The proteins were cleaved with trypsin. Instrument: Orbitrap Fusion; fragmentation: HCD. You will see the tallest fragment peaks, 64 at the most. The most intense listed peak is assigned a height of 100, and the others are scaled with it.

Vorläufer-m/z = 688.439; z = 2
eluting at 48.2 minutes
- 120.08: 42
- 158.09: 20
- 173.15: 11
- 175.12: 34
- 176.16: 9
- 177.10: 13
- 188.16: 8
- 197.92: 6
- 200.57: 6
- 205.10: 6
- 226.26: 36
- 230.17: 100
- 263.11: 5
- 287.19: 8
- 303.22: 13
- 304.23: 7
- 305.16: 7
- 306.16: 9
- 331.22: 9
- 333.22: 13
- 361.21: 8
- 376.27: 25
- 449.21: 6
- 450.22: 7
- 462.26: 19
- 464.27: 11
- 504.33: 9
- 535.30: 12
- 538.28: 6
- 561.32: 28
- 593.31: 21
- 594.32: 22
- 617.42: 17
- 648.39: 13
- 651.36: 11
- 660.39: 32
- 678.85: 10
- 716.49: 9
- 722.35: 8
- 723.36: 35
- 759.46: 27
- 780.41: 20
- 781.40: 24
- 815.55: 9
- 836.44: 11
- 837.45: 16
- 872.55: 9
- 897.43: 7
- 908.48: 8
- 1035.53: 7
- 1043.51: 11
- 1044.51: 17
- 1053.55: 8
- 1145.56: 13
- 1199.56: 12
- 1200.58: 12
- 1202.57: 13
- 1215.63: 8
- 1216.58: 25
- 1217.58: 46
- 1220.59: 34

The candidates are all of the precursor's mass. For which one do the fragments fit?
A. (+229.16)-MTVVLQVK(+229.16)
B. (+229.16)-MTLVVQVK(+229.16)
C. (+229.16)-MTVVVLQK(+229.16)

C fits best.

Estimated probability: 0.99
Assigned peaks:
376.27: y(1)
504.33: y(2)
617.42: y(3)
716.49: y(4)
815.55: y(5)
361.21: b(1)
462.26: b(2)
561.32: b(3)
660.39: b(4)
759.46: b(5)
872.55: b(6)
333.22: a(1)
230.17: cleaved tag